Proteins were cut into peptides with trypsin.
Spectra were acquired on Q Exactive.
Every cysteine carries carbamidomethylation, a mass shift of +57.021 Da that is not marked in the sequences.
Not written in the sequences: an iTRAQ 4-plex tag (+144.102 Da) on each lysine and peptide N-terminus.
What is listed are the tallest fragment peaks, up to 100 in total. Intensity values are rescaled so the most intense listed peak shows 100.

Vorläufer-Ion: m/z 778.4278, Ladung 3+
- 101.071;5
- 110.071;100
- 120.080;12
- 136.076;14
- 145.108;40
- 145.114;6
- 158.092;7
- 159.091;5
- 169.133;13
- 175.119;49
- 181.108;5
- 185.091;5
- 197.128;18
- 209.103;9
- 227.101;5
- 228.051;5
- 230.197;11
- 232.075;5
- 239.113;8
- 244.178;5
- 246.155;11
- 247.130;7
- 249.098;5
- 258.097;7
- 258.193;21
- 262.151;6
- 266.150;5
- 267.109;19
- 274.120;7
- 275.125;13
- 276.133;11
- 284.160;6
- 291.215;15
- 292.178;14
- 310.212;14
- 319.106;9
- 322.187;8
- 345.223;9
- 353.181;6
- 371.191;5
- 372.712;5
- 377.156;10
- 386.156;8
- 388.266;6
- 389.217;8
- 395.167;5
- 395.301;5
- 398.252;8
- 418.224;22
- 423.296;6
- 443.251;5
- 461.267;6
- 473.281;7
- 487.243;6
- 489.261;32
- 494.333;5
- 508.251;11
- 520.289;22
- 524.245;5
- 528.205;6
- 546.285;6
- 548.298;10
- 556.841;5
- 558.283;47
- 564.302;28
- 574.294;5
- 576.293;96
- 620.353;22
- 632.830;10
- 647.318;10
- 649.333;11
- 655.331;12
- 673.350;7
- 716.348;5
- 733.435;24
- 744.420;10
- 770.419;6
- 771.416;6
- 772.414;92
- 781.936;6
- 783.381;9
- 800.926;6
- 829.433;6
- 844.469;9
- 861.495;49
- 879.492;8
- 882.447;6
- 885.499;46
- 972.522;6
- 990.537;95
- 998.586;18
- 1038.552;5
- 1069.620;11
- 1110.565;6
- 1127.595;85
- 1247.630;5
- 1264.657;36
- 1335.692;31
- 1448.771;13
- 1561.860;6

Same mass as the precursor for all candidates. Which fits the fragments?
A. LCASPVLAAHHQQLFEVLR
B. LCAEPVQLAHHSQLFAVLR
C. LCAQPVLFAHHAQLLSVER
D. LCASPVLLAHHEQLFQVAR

Candidate D: LCASPVLLAHHEQLFQVAR.

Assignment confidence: 99%
Identified fragments: imm Q = 101.07 | imm H = 110.07 | imm F = 120.08 | intact tag = 145.11 | y1-NH3 = 158.09 | internal-PV-CO = 169.13 | y1 = 175.12 | internal-AH-CO = 181.11 | internal-SP = 185.09 | internal-PV = 197.13 | internal-AH = 209.10 | a1 = 230.20 | internal-CA = 232.08 | internal-HE-CO = 239.11 | y2 = 246.16 | internal-HH-CO = 247.13 | internal-HE-H2O = 249.10 | b1 = 258.19 | internal-SPV-H2O = 266.15 | internal-HE = 267.11 | internal-HH = 275.13 | internal-FQ = 276.13 | internal-SPV = 284.16 | internal-PVL = 310.21 | internal-CAS = 319.11 | internal-LAH = 322.19 | y3 = 345.22 | internal-EQL-H2O = 353.18 | internal-EQL = 371.19 | internal-HEQ-H2O = 377.16 | internal-QLF = 389.22 | internal-HEQ = 395.17 | b2 = 418.22 | internal-PVLL = 423.30 | a3 = 461.27 | y4 = 473.28 | b3 = 489.26 | internal-PVLLA = 494.33 | internal-HEQL = 508.25 | a4 = 548.30 | b4-H2O = 558.28 | y9²⁺ = 564.30 | b4 = 576.29 | y5 = 620.35 | y10²⁺ = 632.83 | b5-H2O = 655.33 | b5 = 673.35 | y6 = 733.44 | a6 = 744.42 | b6 = 772.41 | b13²⁺ = 800.93 | y7-NH3 = 844.47 | y7 = 861.50 | y15²⁺ = 879.49 | b7 = 885.50 | y8-H2O = 972.52 | y8 = 990.54 | b8 = 998.59 | y18²⁺ = 1038.55 | b9 = 1069.62 | y9-NH3 = 1110.57 | y9 = 1127.60 | y10-NH3 = 1247.63 | y10 = 1264.66 | y11 = 1335.69 | y12 = 1448.77 | y13 = 1561.86